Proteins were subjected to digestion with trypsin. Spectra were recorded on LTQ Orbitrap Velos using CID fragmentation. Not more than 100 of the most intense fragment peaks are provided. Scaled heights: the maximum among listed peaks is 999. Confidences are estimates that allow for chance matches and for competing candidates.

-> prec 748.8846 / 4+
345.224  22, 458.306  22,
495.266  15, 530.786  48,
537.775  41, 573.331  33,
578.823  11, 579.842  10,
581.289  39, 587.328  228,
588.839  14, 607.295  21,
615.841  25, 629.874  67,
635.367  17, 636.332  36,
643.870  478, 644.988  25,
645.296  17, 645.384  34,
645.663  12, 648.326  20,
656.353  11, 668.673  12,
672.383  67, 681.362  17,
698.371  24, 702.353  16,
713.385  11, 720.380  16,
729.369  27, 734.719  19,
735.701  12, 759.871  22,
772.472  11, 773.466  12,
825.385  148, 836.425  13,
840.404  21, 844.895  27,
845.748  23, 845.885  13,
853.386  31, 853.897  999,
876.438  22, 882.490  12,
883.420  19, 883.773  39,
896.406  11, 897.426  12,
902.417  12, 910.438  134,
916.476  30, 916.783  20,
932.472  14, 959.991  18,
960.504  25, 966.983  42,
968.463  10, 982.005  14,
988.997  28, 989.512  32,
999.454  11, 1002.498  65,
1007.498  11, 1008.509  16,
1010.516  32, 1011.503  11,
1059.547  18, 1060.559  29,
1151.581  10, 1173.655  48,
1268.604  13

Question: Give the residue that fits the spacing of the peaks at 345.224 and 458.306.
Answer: They sit 113.082 apart, and that matches leucine or isoleucine (L/I) (residue mass 113.084).

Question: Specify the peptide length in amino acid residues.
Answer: 26 residues in total.

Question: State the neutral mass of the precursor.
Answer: 2991.509 Da = 4 × (m/z − 1.00728).

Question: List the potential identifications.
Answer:
  YKDLQDIIAILGMDELSEDDKQ[Deamidated]IVAR | 95%

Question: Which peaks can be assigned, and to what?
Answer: 345.22 [y3] | 458.31 [y4] | 495.27 [b8^2] | 530.79 [b9^2] | 537.78 [y9^2] | 581.29 [y10^2] | 587.33 [b10^2] | 607.30 [y16^3] | 643.87 [b11^2] | 644.99 [y17^3] | 648.33 [b5] | 668.67 [y18^3] | 672.38 [b12^2] | 702.35 [y12^2] | 759.87 [y13^2] | 825.39 [y14^2] | 844.90 [y15-H2O^2] | 845.75 [b22^3] | 853.90 [y15^2] | 876.44 [b7] | 910.44 [y16^2] | 916.48 [b16^2] | 959.99 [b17^2] | 966.98 [y17^2] | 1002.50 [y18^2] | 1060.56 [b9] | 1173.66 [b10]

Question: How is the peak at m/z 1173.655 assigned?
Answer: mz=1173.655; ion=b10; description=the first 10 residues (YKDLQDIIAI), charge 1+

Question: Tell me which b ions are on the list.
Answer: b5, b7, b8, b9, b10, b11, b12, b16, b17 and b22.